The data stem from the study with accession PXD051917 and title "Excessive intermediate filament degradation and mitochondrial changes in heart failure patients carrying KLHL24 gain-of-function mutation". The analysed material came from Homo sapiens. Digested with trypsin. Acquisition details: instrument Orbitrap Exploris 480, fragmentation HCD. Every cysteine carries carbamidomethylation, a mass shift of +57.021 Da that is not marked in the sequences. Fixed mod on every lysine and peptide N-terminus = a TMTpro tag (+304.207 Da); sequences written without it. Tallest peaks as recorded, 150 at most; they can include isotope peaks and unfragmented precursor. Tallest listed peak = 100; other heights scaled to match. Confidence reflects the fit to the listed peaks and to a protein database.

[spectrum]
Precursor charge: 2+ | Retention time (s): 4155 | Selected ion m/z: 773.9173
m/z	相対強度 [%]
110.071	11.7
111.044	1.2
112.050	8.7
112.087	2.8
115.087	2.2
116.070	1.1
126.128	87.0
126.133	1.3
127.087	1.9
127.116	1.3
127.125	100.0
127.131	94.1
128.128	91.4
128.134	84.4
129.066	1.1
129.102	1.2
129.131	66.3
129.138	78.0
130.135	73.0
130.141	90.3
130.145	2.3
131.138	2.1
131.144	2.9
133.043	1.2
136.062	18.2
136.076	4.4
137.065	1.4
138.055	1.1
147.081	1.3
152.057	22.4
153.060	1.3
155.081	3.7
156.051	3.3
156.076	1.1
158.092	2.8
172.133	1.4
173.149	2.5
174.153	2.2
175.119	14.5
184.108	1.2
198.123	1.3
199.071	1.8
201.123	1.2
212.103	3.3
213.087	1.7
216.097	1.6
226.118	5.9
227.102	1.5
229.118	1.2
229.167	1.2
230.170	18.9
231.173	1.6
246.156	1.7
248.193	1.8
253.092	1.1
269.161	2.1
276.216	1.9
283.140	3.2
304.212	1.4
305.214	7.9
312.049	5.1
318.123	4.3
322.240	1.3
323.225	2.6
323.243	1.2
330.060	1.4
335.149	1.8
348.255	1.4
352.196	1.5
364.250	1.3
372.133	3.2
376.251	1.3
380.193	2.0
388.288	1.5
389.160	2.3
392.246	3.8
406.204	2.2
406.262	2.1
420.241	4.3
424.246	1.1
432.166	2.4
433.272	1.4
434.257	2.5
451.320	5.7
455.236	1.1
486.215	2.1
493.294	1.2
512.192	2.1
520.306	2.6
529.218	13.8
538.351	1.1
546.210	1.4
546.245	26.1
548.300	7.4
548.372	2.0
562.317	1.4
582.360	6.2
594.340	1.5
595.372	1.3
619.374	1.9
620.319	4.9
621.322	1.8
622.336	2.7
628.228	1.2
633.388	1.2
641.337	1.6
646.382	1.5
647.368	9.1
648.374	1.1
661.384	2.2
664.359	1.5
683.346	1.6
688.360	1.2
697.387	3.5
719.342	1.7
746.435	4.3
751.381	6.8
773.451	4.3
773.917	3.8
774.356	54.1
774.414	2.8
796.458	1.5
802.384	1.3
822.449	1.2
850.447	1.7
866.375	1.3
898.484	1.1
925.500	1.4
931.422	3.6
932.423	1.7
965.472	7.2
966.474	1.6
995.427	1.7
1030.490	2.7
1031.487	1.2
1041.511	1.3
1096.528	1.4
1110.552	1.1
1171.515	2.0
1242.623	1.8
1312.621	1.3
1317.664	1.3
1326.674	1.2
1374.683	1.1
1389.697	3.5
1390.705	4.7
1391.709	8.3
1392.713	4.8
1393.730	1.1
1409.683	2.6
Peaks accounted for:
ion	m/z
y1+	451.32
y2+	582.36
y3+	697.39
y4+	796.46
y5+	925.50
b1+	392.25
b2+	493.29
b3+	622.34
b4+	751.38
b5+	850.45
b6+	965.47
a1+	364.25
a3+	594.34
a5+	822.45
precursor++	773.92
tag ion	305.21
reporter ion	126.13
reporter ion	126.13
reporter ion	127.13
reporter ion	127.13
reporter ion	128.13
reporter ion	128.13
reporter ion	129.13
reporter ion	129.14
reporter ion	130.14
reporter ion	130.14
reporter ion	130.15
reporter ion	131.14
reporter ion	131.14
precursor++ isotope	774.41
b6+ isotope	966.47
Ranked matches:
#1 STEEVDMK - good, 90%
Modifications: only the fixed ones | Elemental formula: C53[13C]14H113N11[15N]4O23S | Precursor error: -0.3 ppm | Bond coverage: 7 of 7 | Residues the ladder does not order: none